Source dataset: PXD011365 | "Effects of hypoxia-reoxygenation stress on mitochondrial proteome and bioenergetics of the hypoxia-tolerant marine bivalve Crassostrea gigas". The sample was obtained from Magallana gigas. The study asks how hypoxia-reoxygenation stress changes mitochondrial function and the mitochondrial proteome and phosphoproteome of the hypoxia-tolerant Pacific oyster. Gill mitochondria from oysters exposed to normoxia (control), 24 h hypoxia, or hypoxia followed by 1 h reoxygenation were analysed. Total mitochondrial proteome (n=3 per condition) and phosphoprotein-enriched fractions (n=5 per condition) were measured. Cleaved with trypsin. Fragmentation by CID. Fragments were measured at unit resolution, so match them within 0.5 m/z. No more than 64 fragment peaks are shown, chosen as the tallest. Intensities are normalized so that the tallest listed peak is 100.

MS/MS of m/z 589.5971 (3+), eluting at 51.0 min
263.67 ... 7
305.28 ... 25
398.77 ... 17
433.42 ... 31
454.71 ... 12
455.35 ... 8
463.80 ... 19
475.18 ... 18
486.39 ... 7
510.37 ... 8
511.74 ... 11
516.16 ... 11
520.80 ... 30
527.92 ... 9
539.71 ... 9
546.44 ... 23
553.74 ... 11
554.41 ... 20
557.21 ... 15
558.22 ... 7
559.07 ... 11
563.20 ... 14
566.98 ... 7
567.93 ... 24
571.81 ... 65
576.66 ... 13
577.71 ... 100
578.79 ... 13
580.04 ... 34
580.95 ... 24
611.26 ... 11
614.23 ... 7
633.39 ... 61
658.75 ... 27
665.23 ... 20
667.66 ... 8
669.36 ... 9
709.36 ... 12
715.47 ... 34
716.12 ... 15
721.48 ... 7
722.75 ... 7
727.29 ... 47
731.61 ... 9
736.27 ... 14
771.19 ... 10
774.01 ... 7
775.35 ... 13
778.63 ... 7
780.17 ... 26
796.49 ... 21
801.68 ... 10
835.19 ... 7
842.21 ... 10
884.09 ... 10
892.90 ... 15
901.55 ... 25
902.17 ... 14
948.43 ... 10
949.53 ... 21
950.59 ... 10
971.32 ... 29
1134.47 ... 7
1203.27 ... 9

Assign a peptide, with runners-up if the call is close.
DSTM(ox)YIDEYSIQSAK [near certain, 99%]

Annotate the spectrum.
{"y3": 305.28, "y4": 433.42, "y5": 546.44, "y6": 633.39, "y7": 796.49, "y7²⁺": 398.77, "y9²⁺": 520.80, "y10²⁺": 577.71, "b5": 614.23, "b6": 727.29, "b8": 971.32, "b8²⁺": 486.39, "b9": 1134.47, "b9²⁺": 567.93, "b10²⁺": 611.26, "b13²⁺": 775.35, "y13-H2O²⁺": 774.01, "b6-H2O": 709.36, "b12-H2O²⁺": 722.75, "y11²⁺ or b11-H2O²⁺": 658.75}

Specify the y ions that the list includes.
y3, y4, y5, y6, y7, y9 and y10.